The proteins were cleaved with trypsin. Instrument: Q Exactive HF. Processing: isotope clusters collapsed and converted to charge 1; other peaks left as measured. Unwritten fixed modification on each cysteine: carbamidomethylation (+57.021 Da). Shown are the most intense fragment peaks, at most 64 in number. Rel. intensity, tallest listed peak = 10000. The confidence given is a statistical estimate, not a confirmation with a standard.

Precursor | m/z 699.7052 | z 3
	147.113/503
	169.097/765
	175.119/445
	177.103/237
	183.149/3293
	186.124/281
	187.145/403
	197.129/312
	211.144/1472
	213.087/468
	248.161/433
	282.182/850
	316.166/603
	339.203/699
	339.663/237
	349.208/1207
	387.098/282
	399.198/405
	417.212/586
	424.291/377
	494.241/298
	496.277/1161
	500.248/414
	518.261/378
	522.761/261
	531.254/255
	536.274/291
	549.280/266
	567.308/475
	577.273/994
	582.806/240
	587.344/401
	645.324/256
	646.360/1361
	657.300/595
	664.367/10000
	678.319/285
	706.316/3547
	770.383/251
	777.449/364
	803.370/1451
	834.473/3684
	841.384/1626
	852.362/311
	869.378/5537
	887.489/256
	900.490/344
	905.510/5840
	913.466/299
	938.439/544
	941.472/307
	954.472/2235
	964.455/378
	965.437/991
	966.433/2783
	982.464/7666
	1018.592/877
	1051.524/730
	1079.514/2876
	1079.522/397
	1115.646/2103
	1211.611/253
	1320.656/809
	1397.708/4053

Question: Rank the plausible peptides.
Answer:
#1 PDLNHEYLPIAGLPAFTTK 99%

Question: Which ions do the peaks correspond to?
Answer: 147.113 (y1), 169.097 (internal-PA), 183.149 (internal-LP-CO), 211.144 (internal-LP), 213.087 (b2), 248.161 (y2), 282.182 (internal-PIA), 316.166 (internal-PAF), 339.203 (internal-PIAG), 349.208 (y3), 417.212 (internal-PAFT), 496.277 (y4), 518.261 (internal-PAFTT), 531.254 (b9-H2O 2+), 549.280 (a5), 567.308 (y5), 577.273 (b5), 646.360 (y6-H2O), 664.367 (y6), 678.319 (a6), 706.316 (b6), 777.449 (y7), 834.473 (y8), 841.384 (a7), 869.378 (b7), 905.510 (y9), 954.472 (a8), 964.455 (b8-H2O), 965.437 (b8-NH3), 982.464 (b8), 1018.592 (y10), 1051.524 (a9), 1079.514 (b9), 1115.646 (y11), 1320.656 (b12)

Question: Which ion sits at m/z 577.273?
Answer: The peak at m/z 577.273 belongs to b5, i.e. the first 5 residues (PDLNH), charge 1+.

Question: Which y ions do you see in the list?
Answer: y1, y2, y3, y4, y5, y6, y7, y8, y9, y10 and y11.

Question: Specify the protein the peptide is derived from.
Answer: Aspartate aminotransferase (BJF96_g9095, A0AA45AHJ9), residues 105 to 123; number of other genes with the same peptide: 1.